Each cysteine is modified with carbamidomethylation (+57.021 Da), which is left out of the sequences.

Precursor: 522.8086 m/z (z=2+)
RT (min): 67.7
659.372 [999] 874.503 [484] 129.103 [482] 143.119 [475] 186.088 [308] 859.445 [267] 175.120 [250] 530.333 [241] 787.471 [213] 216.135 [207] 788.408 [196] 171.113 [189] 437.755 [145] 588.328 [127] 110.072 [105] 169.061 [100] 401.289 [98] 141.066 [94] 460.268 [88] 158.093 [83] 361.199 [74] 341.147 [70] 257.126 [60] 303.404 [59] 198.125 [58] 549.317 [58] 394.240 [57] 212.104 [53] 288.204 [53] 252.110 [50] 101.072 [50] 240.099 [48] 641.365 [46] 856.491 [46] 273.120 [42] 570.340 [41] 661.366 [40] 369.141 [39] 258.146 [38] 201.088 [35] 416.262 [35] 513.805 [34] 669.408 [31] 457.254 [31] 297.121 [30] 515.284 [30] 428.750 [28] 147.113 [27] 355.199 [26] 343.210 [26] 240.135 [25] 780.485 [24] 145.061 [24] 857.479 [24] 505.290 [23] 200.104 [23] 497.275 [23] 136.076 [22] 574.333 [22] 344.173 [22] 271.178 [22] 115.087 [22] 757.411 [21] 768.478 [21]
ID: GLSKEEILR - firm
PTMs: none
Precursor mass error: +4.9 ppm
Share of listed intensity explained: 57%
Cleavages seen: 7 of 8
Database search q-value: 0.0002
From protein: Sphingosine-1-phosphate lyase (Sply, Q9V7Y2)
Protein positions: 107-115
Residues the ladder does not order: G1-L2
Fragment ions: a(2) at 143.119 | y(1)-NH3 at 158.093 | b(2) at 171.113 | y(1) at 175.120 | int(SK-H2O) at 198.125 | int(SK) at 216.135 | b(3)-H2O at 240.135 | b(3) at 258.146 | y(2)-NH3 at 271.178 | y(2) at 288.204 | y(6)^2+ at 394.240 | y(3) at 401.289 | y(7)-H2O^2+ at 428.750 | y(7)^2+ at 437.755 | b(5)-H2O at 497.275 | precursor-H2O^2+ at 513.805 | b(5) at 515.284 | y(4) at 530.333 | y(5)-H2O at 641.365 | y(5) at 659.372 | b(7) at 757.411 | y(6) at 787.471 | y(7)-H2O at 856.491 | y(7)-NH3 at 857.479 | y(7) at 874.503

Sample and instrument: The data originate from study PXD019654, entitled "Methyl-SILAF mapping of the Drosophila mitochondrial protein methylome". The material is from Drosophila melanogaster. The digestion used trypsin. Method used for fragmentation: HCD.